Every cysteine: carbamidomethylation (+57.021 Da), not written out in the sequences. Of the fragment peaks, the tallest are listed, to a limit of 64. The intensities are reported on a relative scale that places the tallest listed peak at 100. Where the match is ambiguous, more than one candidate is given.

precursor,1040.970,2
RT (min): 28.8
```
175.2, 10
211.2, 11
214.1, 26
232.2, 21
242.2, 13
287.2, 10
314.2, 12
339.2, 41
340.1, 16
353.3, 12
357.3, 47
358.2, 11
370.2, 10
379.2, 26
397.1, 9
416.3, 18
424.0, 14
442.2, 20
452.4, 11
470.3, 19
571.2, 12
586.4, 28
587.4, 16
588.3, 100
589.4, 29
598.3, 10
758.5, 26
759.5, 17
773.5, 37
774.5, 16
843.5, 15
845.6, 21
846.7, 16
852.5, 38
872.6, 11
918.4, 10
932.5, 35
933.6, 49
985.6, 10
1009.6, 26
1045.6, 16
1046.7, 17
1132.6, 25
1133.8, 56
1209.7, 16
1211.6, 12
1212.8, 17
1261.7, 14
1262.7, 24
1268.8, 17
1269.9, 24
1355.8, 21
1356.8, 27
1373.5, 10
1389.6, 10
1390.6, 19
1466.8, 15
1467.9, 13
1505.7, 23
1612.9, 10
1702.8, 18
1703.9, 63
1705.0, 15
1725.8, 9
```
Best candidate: SSGM(ox)PTDQESLSSGDAVLQR
Certainty: almost certain, 99%
Elemental formula: C82H137N25O36S | Matched intensity: 21% | Bond coverage: 11 of 19 | Protein's organism: Homo sapiens
Labelled peaks:
ion	m/z
y3	416.3
y5	586.4
y7	758.5
y8	845.6
y9	932.5
y10	1045.6
y11	1132.6
y12	1261.7
y13	1389.6
y16	1702.8
b3	232.2
b4	379.2
b3-H2O	214.1
b2 or y1	175.2

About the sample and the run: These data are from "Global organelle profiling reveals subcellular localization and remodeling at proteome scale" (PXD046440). Organisms in this study: Homo sapiens and Human coronavirus OC43. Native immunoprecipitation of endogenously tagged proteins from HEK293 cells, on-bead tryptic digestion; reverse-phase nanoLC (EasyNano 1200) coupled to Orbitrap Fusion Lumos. Sample conditions: strain: HEK293; material: cells. The digestion used trypsin. Instrument = Orbitrap Fusion Lumos; fragmentation = HCD. Fragment tolerance: 0.5 m/z.